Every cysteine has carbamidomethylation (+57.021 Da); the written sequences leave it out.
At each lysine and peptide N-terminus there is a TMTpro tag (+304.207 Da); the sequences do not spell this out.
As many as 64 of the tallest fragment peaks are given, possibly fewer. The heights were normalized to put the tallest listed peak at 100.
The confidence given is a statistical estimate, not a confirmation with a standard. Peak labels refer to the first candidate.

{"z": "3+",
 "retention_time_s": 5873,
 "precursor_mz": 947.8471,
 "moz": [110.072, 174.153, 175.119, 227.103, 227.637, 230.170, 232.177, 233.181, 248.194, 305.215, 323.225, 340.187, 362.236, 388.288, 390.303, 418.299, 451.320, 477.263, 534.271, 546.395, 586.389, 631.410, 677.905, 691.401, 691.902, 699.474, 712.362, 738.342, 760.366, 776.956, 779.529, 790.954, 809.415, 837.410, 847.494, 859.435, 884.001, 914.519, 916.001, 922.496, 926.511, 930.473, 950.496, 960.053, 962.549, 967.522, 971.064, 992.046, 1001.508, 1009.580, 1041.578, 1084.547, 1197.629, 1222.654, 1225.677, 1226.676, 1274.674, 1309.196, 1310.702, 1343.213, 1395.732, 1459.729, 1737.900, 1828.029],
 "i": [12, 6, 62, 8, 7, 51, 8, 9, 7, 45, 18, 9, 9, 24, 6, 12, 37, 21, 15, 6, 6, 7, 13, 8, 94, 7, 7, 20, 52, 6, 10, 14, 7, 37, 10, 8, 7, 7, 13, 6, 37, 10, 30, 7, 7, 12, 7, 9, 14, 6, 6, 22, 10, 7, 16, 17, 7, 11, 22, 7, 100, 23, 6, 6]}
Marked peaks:
175.119	y1
534.271	y4
760.366	y6
859.435	y7
930.473	y8
1001.508	y9
1459.729	y13
362.236	b1
477.263	b2
738.342	b4
837.410	b5
950.496	b6
691.902	b7 2+
790.954	b9 2+
847.494	b10 2+
992.046	b13 2+
1041.578	b14 2+
1084.547	y10-CH4SO
1197.629	y11-CH4SO
1395.732	y13-CH4SO
1828.029	y14-CH4SO
809.415	a5
922.496	a6
926.511	parent-CH4SO 3+
340.187	internal PEI
631.410	internal KPT
305.215	intact tag
What it could be:
#1 GDCTVLKPTLM[Oxidation]AAVPEIMDR, 99%
Modified residues: oxidation on M11 | Elemental formula: C110[13C]14H211N27[15N]4O37S3 | Error: +3.5 ppm | Protein: Long-chain-fatty-acid--CoA ligase 4 (ACSL4, O60488) | Protein positions: 361-380 | Organism: Homo sapiens

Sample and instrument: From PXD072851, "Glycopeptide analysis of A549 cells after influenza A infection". Experimental condition: organism: Homo sapiens; influenza A virus; strain: A549; material: cells; fraction: F13. The peptides come from proteins digested with trypsin. Fragmentation was carried out by HCD.